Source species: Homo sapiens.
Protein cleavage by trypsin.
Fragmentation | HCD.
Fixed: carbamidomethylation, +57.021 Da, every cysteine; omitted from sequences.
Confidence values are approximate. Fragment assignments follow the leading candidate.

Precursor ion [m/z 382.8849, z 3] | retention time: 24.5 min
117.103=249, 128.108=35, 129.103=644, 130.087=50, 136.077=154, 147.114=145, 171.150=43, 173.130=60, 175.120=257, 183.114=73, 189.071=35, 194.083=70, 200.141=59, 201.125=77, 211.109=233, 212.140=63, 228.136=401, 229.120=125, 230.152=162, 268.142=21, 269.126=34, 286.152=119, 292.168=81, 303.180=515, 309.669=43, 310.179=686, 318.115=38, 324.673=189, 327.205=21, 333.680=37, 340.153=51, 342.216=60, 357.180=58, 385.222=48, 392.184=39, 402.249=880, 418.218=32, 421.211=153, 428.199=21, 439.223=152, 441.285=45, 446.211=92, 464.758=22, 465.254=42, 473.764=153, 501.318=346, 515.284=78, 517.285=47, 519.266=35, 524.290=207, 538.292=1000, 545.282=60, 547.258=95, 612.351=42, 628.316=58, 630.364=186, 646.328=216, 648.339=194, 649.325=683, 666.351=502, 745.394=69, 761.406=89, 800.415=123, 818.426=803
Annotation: 175.120 -> y1; 303.180 -> y2; 402.249 -> y3; 501.318 -> y4; 630.364 -> y5; 761.406 -> y6; 818.426 -> y7; 473.764 -> y8^2; 524.290 -> y9^2; 201.125 -> b2; 517.285 -> b5; 646.328 -> b6; 745.394 -> b7; 286.152 -> y2-NH3; 385.222 -> y3-NH3; 612.351 -> y5-H2O; 800.415 -> y7-H2O; 464.758 -> y8-H2O^2; 465.254 -> y8-NH3^2; 515.284 -> y9-H2O^2; 183.114 -> b2-H2O; 628.316 -> b6-H2O; 173.130 -> a2; 318.115 -> int. GME; 327.205 -> int. VVQ; 418.218 -> int. TKGM; 446.211 -> int. KGME
Call: VTKGMEVVQR
Match probability: 0.99
Not ruled out: none found
Modifications: none
Mass error: +8.9 ppm
Matched intensity: 41%
Bond coverage: 9 of 9
Protein's organism: Homo sapiens
Measured neutral mass: 1145.633 Da